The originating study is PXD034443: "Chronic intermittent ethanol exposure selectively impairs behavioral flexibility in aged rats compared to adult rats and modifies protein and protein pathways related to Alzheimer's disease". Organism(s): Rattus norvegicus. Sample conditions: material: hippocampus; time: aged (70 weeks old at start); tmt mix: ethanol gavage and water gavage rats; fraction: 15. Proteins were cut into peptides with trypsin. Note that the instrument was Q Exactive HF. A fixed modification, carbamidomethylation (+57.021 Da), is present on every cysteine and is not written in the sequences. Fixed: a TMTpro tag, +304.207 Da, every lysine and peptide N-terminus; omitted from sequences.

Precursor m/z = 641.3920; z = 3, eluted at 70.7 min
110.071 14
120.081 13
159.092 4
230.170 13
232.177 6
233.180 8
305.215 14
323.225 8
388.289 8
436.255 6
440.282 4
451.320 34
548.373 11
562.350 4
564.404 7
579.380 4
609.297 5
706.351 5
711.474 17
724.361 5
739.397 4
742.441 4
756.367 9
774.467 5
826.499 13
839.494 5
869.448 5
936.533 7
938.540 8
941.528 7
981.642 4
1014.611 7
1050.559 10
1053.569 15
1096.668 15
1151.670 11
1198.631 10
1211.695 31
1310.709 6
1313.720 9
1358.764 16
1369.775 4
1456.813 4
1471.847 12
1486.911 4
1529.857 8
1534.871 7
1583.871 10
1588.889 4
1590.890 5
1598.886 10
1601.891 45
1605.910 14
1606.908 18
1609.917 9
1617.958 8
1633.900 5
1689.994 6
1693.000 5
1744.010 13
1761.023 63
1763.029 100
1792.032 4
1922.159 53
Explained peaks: 1922.16 (precursor) | 451.32 (y1) | 1211.70 (b5) | 711.47 (y3) | 1358.76 (b6) | 1096.67 (b4) | 305.22 (whole tag) | 826.50 (y4) | 120.08 (Imm-F) | 1471.85 (b7) | 564.40 (y2) | 941.53 (y5) | 436.26 (b1) | 1486.91 (y7) | 981.64 (b3)
Suggested sequence: MKLDDFIK
Reliability: high, 99%
Backbone bonds with an ion: 6 of 7
Precursor neutral mass: 1921.154 Da